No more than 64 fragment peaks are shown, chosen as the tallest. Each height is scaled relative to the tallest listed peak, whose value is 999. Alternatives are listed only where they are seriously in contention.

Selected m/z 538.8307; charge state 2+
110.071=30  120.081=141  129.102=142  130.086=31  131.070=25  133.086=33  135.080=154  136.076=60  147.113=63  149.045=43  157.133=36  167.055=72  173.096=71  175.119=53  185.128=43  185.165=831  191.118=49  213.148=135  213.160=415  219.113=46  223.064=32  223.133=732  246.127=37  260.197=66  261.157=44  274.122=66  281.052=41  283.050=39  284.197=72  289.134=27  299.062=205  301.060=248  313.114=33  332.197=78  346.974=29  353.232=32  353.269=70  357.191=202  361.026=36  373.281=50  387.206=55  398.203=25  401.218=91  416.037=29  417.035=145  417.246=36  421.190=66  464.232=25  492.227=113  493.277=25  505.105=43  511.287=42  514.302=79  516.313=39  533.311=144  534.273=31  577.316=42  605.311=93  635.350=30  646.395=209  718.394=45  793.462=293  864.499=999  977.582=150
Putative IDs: {"VLAFLC(+57.02)ILK": "confident, 99%"}
Mods: carbamidomethylation on C6
Calculated monoisotopic mass: 1075.6464 Da
Mass error: +0.4 ppm
Cleavages seen: 8 of 8
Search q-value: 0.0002
Protein: Nucleolar complex protein 2 (Noc2, Q9VIF0)
Protein's organism: Drosophila melanogaster
Order not shown by the fragments: none
Assigned peaks: Imm-F = 120.081, y1-H2O+ = 129.102, y1-NH3+ = 130.086, y1+ = 147.113, int. LA-CO = 157.133, int. LA = 185.128, a2+ = 185.165, int. AF-CO = 191.118, b2+ = 213.160, int. AF = 219.113, int. LC(+57.02)-CO = 246.127, y2+ = 260.197, int. FL = 261.157, int. LC(+57.02) = 274.122, b3+ = 284.197, int. LAF = 332.197, y3+ = 373.281, int. LC(+57.02)I = 387.206, int. FLC(+57.02) = 421.190, int. AFLC(+57.02) = 492.227, y4+ = 533.311, int. FLC(+57.02)I = 534.273, y5+ = 646.395, y6+ = 793.462, y7+ = 864.499, y8+ = 977.582

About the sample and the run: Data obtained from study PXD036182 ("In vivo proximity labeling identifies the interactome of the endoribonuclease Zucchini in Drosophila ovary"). Sample organism: Drosophila melanogaster. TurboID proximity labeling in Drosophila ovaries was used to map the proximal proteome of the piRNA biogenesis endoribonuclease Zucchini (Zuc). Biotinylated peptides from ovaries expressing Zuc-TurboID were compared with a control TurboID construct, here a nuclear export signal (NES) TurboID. Sample details: material: ovary; genotype: transgenic Zucchini-TurboID; treatment: bait: Zucchini-TurboID; extract: streptavidin-enriched biotinylated peptides. The peptides result from digestion with trypsin. Data were collected with HCD fragmentation on Orbitrap Eclipse.